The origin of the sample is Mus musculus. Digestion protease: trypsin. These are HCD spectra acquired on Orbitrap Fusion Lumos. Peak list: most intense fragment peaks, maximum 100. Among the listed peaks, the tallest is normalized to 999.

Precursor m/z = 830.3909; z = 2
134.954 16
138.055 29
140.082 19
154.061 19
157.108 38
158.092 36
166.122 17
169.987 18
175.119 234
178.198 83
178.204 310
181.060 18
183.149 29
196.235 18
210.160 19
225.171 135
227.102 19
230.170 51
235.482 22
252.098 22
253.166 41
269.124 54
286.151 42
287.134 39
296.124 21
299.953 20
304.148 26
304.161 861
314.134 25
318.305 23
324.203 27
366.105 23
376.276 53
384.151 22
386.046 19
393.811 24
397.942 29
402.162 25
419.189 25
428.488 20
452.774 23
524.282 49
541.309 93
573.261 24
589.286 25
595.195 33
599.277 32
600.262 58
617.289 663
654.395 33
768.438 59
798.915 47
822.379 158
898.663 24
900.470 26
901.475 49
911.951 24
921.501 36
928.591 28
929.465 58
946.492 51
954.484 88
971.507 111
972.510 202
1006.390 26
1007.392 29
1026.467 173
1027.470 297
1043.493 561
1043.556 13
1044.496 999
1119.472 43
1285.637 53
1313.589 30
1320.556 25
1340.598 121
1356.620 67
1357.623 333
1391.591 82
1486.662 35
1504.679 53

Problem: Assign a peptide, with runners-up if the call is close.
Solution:
1. RIAAELNC[Carbamidomethyl]DPTDER	very high, 99%

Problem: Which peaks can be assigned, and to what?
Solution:
175.119,y1
304.161,y2
419.189,y3
617.289,y5
1006.390,y8
1119.472,y9
541.309,b5
654.395,b6
768.438,b7
1043.493,b9
1356.620,b12
157.108,y1-H2O
158.092,y1-NH3
286.151,y2-H2O
287.134,y2-NH3
402.162,y3-NH3
599.277,y5-H2O
600.262,y5-NH3
253.166,b2-NH3
324.203,b3-NH3
524.282,b5-NH3
1026.467,b9-NH3
296.124,internal-DPT-H2O
314.134,internal-DPT
1007.392,y8 13C

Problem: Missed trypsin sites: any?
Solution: Yes, 1; the enzyme did not cut after R1.